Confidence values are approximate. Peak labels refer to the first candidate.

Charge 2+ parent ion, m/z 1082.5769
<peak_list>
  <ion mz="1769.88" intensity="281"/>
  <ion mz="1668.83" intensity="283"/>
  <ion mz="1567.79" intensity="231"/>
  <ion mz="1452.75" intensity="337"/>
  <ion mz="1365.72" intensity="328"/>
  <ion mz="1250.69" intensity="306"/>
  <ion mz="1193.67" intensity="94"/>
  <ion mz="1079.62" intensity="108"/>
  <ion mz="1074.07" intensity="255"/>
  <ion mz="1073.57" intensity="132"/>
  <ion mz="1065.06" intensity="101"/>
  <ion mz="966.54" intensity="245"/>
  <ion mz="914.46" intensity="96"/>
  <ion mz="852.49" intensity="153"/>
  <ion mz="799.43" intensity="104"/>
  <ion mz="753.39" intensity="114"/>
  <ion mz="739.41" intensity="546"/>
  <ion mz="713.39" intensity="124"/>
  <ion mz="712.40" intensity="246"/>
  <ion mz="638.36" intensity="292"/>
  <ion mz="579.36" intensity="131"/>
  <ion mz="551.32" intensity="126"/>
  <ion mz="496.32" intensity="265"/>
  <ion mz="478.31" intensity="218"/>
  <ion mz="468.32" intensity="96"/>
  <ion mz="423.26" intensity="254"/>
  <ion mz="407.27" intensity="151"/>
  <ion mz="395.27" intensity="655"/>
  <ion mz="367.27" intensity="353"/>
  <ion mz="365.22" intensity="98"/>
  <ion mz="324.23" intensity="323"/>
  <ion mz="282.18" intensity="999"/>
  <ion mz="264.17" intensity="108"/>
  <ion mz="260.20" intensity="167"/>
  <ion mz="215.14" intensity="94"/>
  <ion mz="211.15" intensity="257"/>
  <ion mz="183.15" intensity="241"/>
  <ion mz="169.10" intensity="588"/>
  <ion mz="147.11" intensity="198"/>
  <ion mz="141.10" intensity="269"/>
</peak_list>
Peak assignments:
282.18,b3
395.27,b4
169.10,b2
739.41,y6
367.27,a4
1452.75,y13
1365.72,y12
324.23,internal PIL
1250.69,y11
638.36,y5
1668.83,y15
1769.88,y16
141.10,a2
496.32,b5
211.15,internal PI
1074.07,p-NH3++
423.26,y3
712.40,b7
966.54,y8
183.15,internal PI-CO
1567.79,y14
478.31,b5-H2O
147.11,y1
260.20,y2
852.49,y7
1073.57,p-H2O++
579.36,b6-H2O
551.32,y4
264.17,b3-H2O
1079.62,y9
799.43,b8
914.46,b9
468.32,a5
215.14,internal LT
1193.67,y10
First choice: APILTTDSN[+0.9840]GNLNITSQYIK
Match confidence: confident
Could also be: none
Mods: deamidation on N9
Elemental formula: C94H154N24O34
Monoisotopic mass: 2163.1059 Da
Explained intensity: 94%
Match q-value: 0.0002
Neutral mass: 2163.139 Da

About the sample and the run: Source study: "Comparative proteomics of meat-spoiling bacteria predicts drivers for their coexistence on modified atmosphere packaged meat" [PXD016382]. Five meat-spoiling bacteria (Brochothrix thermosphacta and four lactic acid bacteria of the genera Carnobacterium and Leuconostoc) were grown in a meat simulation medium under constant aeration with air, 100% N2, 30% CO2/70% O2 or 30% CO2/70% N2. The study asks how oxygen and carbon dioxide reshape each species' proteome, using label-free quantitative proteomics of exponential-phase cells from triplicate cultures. Recorded for this sample: material: bacterial cells; medium: meat simulation medium; time: exponential growth phase. The proteins were cleaved with trypsin. The mass spectrometer used was Q Exactive HF-X, with HCD as the fragmentation method.